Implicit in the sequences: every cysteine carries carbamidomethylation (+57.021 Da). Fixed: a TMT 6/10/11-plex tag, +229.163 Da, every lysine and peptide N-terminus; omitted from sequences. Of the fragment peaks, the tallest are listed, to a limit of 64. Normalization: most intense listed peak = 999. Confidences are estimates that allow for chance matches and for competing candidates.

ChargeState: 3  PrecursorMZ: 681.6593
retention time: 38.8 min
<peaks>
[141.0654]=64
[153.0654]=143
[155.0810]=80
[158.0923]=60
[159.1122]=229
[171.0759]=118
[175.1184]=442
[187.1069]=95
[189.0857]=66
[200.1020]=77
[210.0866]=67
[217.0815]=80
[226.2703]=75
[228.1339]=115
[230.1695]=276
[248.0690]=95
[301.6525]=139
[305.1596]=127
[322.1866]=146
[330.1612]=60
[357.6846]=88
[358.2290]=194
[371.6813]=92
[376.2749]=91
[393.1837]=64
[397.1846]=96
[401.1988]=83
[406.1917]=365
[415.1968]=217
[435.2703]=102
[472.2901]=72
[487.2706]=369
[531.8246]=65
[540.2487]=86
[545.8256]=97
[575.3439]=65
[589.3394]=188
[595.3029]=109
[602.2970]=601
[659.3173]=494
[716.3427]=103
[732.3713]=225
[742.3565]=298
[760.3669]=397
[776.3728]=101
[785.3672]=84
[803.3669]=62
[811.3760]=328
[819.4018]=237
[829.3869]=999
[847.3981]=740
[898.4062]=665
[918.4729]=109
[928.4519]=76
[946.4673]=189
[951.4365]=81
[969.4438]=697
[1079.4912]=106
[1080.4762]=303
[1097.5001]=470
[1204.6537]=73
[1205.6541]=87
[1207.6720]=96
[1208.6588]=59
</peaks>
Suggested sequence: GAEDGTSVQASESCLFR
Match confidence: 0.99
Calculated monoisotopic mass: 2041.9578 Da | Precursor mass error: -0.8 ppm | Matched intensity: 81% | Backbone bonds with an ion: 14 of 16 | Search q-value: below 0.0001 | From protein: NPC intracellular cholesterol transporter 1 (NPC1, O15118) | Organism: Homo sapiens | Residues whose order the peaks leave open: G1-A2, E12-S13
Explained peaks:
<peaks>
[141.0654]=64 = ?
[153.0654]=143 = ?
[155.0810]=80 = ?
[158.0923]=60 = y1-NH3
[159.1122]=229 = internal SV-CO
[171.0759]=118 = internal TS-H2O
[175.1184]=442 = y1
[187.1069]=95 = internal SV
[189.0857]=66 = internal TS
[200.1020]=77 = internal QA
[210.0866]=67 = ?
[217.0815]=80 = internal SE
[226.2703]=75 = ?
[228.1339]=115 = internal VQ
[230.1695]=276 = tag ion
[248.0690]=95 = internal SC
[301.6525]=139 = ?
[305.1596]=127 = y2-NH3
[322.1866]=146 = y2
[330.1612]=60 = ?
[357.6846]=88 = ?
[358.2290]=194 = b2
[371.6813]=92 = ?
[376.2749]=91 = ?
[393.1837]=64 = ?
[397.1846]=96 = y6-H2O(2+)
[401.1988]=83 = ?
[406.1917]=365 = y6(2+)
[415.1968]=217 = ?
[435.2703]=102 = y3
[472.2901]=72 = ?
[487.2706]=369 = b3
[531.8246]=65 = ?
[540.2487]=86 = y9-H2O(2+)
[545.8256]=97 = ?
[575.3439]=65 = ?
[589.3394]=188 = ?
[595.3029]=109 = y4
[602.2970]=601 = b4
[659.3173]=494 = b5
[716.3427]=103 = ?
[732.3713]=225 = a6
[742.3565]=298 = b6-H2O
[760.3669]=397 = b6
[776.3728]=101 = ?
[785.3672]=84 = ?
[803.3669]=62 = ?
[811.3760]=328 = y6
[819.4018]=237 = a7
[829.3869]=999 = b7-H2O
[847.3981]=740 = b7
[898.4062]=665 = y7
[918.4729]=109 = a8
[928.4519]=76 = b8-H2O
[946.4673]=189 = b8
[951.4365]=81 = y8-H2O
[969.4438]=697 = y8
[1079.4912]=106 = y9-H2O
[1080.4762]=303 = y9-NH3
[1097.5001]=470 = y9
[1204.6537]=73 = ?
[1205.6541]=87 = ?
[1207.6720]=96 = ?
[1208.6588]=59 = ?
</peaks>

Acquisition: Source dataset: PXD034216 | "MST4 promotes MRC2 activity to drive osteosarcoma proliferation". The sample was obtained from Homo sapiens. Recorded for this sample: strain: SaOS-2; material: osteosarcoma cells; tmt mix: MST4 overexpression and empty vector control, three replicates each. The proteins were cleaved with trypsin. Spectra were recorded on Orbitrap Fusion using HCD fragmentation.